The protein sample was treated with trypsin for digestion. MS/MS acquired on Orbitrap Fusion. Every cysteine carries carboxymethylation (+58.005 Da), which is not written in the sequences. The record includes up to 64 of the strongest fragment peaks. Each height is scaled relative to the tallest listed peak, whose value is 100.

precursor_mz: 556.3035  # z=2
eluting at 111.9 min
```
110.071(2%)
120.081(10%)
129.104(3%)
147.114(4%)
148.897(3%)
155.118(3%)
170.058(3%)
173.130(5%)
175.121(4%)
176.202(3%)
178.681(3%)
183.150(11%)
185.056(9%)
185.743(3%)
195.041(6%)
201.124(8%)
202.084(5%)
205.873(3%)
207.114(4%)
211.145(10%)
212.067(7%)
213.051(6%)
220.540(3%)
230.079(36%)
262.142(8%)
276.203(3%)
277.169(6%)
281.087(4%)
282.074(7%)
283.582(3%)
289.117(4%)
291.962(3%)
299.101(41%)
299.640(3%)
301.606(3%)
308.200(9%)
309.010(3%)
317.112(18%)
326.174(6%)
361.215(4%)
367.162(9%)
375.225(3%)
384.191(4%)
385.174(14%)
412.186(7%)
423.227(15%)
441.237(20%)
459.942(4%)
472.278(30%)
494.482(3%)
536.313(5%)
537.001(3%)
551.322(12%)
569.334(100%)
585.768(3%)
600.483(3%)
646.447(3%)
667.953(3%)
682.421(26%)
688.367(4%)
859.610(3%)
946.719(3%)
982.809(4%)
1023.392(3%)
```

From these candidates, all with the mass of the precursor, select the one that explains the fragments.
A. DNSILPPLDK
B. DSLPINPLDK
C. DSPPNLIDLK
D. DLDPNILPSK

A - DNSILPPLDK.

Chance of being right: 0.99
Assignments: 129.104 -> y1-H2O, 147.114 -> y1, 173.130 -> internal-SI-CO, 183.150 -> internal-LP-CO, 201.124 -> internal-SI, 202.084 -> a2, 211.145 -> internal-LP, 212.067 -> b2-H2O, 213.051 -> b2-NH3, 230.079 -> b2, 262.142 -> y2, 289.117 -> a3, 299.101 -> b3-H2O, 308.200 -> internal-LPP, 317.112 -> b3, 326.174 -> internal-PLD, 375.225 -> y3, 412.186 -> b4-H2O, 423.227 -> internal-PPLD, 472.278 -> y4, 551.322 -> y5-H2O, 569.334 -> y5, 682.421 -> y6